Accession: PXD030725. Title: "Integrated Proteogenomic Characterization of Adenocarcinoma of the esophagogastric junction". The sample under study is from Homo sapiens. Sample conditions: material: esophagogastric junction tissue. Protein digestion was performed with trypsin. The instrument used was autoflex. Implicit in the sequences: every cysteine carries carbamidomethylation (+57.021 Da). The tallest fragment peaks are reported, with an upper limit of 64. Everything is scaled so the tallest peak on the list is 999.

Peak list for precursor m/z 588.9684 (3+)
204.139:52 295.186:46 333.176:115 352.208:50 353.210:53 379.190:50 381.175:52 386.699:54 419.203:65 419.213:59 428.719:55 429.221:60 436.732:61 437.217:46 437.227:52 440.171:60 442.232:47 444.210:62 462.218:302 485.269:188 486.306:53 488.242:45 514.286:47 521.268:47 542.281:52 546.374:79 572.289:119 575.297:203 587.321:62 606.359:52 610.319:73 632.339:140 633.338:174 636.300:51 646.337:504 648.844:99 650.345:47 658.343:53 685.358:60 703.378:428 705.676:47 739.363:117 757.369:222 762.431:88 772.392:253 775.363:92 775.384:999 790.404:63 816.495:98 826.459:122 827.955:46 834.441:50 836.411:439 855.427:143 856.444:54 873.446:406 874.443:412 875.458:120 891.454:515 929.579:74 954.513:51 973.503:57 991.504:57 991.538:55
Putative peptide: KLQDFASTVEALEEGK
ID confidence: 99%
Modified residues: none
Formula: C77H125N19O28
Calculated monoisotopic mass: 1763.8941 Da
Mass error: -6.1 ppm
Cleavages seen: 10 of 15
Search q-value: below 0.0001
Protein match: Myosin-11 (MYH11, P35749)
Position in protein: 1379-1394
Protein's organism: Homo sapiens
Neutral mass: 1763.883 Da
Fragment matches:
y3: 333.176
y7-H2O++: 379.190
b7-H2O++: 386.699
y8-H2O++: 428.719
y8-NH3++: 429.221
b8-H2O++: 437.227
y4-H2O: 444.210
y4: 462.218
b4: 485.269
y5: 575.297
b5: 632.339
y6: 646.337
b6-H2O: 685.358
b6: 703.378
y7-H2O: 757.369
b7-H2O: 772.392
y7: 775.384
b7: 790.404
y8-H2O: 856.444
b8-H2O: 873.446
y8: 874.443
b8: 891.454
b9-NH3: 973.503
Likely also present: LELLHPIIPEQSTFK [z=3] - b5 606.359, y5 610.319, y6 739.363, b7 816.495, y7 836.411, b8 929.579